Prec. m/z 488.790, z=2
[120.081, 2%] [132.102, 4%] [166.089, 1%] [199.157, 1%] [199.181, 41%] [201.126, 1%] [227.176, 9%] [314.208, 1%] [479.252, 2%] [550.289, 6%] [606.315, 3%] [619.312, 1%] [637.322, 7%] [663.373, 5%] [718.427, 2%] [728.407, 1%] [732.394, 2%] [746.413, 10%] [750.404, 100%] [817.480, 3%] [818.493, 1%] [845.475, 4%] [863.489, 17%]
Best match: ILSTDKTAK - highly likely
Mods: none
Calculated mass: 975.5601 Da
Bonds covered: 3 of 8
Neutral mass: 975.565 Da
Order not shown by the fragments: T4-K9
Matched peaks:
y6 663.373
y7 750.404
y8 863.489
b2 227.176
b3 314.208
y2-NH3 201.126
y7-H2O 732.394
y8-H2O 845.475
a2 199.181

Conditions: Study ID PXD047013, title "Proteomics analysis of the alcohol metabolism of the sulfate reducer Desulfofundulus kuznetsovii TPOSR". This sample is of Desulfofundulus sp. TPOSR origin. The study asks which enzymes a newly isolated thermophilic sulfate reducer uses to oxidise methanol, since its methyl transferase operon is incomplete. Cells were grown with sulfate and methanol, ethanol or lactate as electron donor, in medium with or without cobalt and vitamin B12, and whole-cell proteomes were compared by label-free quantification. Recorded for this sample: strain: TPOSR (DSM 110707); genome: GCF_011393055.1; material: cells; treatment: lactate (20 mM) as electron donor; time: mid-exponential phase. Enzyme used for proteolysis: trypsin. How were the spectra acquired? On Orbitrap Exploris 480, using HCD.